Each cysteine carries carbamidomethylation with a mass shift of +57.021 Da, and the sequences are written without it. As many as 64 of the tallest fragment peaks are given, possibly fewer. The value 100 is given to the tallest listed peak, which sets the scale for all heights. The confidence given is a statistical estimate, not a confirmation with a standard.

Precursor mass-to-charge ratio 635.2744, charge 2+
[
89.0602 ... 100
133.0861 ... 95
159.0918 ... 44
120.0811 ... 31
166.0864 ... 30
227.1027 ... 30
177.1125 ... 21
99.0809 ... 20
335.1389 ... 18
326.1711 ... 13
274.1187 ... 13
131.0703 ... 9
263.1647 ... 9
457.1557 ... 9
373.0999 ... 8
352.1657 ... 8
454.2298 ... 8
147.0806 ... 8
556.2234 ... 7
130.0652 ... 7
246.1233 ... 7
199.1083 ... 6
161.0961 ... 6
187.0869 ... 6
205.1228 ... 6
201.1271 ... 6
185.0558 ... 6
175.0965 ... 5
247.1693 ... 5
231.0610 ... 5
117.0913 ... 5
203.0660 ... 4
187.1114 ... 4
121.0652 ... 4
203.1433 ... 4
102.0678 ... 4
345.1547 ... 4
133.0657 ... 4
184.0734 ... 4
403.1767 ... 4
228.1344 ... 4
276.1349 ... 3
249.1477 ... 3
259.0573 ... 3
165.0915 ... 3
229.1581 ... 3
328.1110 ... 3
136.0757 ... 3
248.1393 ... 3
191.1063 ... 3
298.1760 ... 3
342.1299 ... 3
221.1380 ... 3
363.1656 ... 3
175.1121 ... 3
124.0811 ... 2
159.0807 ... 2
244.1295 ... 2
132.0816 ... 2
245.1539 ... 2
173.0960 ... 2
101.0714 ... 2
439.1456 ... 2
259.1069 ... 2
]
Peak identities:
| m/z | ion |
|---|---|
| 101.0714 | imm Q |
| 120.0811 | imm F |
| 159.0918 | imm W |
| 166.0864 | y1 |
| 203.0660 | a2 |
| 231.0610 | b2 |
| 326.1711 | int PEV |
| 328.1110 | b3 |
| 342.1299 | int DPE |
| 345.1547 | int QFS-H2O |
| 352.1657 | y2 |
| 363.1656 | int QFS |
| 439.1456 | b4-H2O |
| 454.2298 | int PEVQ |
| 457.1557 | b4 |
| 556.2234 | b5 |
Top candidate: DDPEVQFSWF (confidence 80%)
Neutral mass: 1268.534 Da

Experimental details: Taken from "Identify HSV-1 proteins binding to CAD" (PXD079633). Sample origin: Homo sapiens. Anti-Flag or IgG agarose pull-down from HSV-1-infected HEK293T expressing Flag-CAD; on-bead DTT/IAA reduction-alkylation, trypsin digestion, C18 desalting; C18 PepMap nanoLC, Q Exactive positive mode, top-14 DDA; Proteome Discoverer SEQUEST with Minora label-free quantification. Experimental condition: strain: HEK293T; material: cell lysate; genotype: overexpression of Flag-tagged CAD; treatment: HSV-1 infection. Enzyme used for proteolysis: trypsin. Fragmentation was carried out by HCD, with Q Exactive as the instrument.